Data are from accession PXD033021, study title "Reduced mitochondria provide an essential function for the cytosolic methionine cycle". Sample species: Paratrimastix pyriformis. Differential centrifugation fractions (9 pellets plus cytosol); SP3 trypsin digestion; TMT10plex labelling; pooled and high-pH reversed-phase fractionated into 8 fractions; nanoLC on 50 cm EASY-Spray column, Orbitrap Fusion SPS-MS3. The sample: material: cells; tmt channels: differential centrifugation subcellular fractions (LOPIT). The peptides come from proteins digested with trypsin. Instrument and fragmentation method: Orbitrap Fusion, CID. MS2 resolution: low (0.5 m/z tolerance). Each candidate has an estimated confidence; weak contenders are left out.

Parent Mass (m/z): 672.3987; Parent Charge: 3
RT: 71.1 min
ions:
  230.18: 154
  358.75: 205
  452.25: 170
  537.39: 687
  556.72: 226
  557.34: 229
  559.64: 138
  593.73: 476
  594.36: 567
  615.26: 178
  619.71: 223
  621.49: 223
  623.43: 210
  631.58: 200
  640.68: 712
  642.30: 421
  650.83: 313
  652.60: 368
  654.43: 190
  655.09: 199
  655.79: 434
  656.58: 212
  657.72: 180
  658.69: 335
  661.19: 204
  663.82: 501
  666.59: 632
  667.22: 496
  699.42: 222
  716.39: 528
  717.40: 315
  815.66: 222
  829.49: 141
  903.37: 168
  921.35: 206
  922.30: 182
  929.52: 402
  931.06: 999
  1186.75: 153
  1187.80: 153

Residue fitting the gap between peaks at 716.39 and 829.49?
The gap equals 113.10 and corresponds to leucine or isoleucine (L/I), which has a residue mass of 113.08.

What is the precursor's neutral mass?
Using (m/z − 1.00728) × 3, the mass is 2014.174 Da.

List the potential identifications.
(tmt)-RVC(cam)EEVAIIPSK(tmt)R, 0.99

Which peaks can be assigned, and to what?
y4 2+ 358.75; b5 2+ 452.25; b7 2+ 537.39; y8 2+ 557.34; b8 2+ 593.73; y9 2+ 621.49; b9 2+ 650.83; parent-H2O 3+ 666.59; y4 716.39; y4 13C 717.40; y12 2+ 815.66; y5 829.49; b5 903.37; b12 2+ 921.35; b8 1186.75

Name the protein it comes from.
40S ribosomal protein S17-B (PAPYR_7054, A0ABQ8UDV4), residues 235 to 247.

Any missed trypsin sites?
2, C-terminal to R1 and K12.